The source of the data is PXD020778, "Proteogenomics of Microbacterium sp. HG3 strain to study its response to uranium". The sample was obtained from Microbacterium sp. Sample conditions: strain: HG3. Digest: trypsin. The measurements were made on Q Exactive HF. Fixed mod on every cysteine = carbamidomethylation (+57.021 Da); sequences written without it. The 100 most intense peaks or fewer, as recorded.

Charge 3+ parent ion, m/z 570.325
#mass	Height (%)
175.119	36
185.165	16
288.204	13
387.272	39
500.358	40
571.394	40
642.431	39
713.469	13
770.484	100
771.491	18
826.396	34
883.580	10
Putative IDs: {"SGLGDEGPLIGAAALVLR": 0.85}
Modifications: none
Formula: C75H129N21O24
Theoretical neutral mass: 1707.9519 Da
Share of listed intensity explained: 86%
Observed mass: 1707.953 Da
Order not fixed by the main ion series: S1-L9
Peaks accounted for:
175.119 → y(1)
288.204 → y(2)
387.272 → y(3)
500.358 → y(4)
642.431 → y(6)
713.469 → y(7)
770.484 → y(8)
771.491 → y(8) 13C
826.396 → b(9)
883.580 → y(9)